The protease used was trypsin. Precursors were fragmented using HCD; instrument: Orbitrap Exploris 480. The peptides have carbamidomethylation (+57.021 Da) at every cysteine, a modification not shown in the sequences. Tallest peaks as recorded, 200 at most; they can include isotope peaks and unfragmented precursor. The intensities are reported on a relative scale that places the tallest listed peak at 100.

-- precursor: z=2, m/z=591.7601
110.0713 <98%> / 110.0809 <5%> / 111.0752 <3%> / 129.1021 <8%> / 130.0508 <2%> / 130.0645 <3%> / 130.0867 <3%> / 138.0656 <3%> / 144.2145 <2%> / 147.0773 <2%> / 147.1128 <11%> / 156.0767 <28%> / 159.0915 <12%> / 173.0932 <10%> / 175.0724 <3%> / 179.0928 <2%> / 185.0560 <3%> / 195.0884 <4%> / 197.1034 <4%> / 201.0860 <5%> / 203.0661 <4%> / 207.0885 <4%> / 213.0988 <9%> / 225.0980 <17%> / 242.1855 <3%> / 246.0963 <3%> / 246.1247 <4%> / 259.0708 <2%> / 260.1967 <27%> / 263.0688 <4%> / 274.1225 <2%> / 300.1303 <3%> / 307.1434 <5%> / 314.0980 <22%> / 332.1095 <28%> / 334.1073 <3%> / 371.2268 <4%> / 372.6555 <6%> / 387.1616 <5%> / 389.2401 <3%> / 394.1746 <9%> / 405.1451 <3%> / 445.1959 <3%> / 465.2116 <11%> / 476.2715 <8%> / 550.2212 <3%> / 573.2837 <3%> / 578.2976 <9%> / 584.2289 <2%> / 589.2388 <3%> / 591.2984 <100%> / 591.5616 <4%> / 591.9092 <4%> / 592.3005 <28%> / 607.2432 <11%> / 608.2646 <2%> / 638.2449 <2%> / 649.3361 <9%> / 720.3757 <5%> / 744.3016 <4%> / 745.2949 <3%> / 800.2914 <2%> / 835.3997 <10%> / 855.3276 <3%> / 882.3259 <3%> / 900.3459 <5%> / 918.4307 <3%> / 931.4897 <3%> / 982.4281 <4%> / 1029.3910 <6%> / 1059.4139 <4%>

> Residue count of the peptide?
11 residues.

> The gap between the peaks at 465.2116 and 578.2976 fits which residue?
The interval measures 113.0860 and matches leucine or isoleucine (L/I), residue mass 113.0841.

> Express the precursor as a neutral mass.
Evaluating 2 × (m/z − 1.00728) gives 1181.506 Da.

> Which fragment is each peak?
y1-H2O = 129.1021; y1-NH3 = 130.0867; y1 = 147.1128; a2 = 173.0932; b2 = 201.0860; y2 = 307.1434; y3 = 394.1746; y4 = 465.2116; y5 = 578.2976; y6 = 649.3361; y7 = 720.3757; y8 = 835.3997; y9-CH4SO = 918.4307; y9 = 982.4281

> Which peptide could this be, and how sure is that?
AEM[Oxidation]DAAIASCK
Conf.: 0.99

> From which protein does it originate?
Methylmalonate-semialdehyde/malonate-semialdehyde dehydrogenase [acylating], mitochondrial (ALDH6A1, Q02252), residues 77 to 87.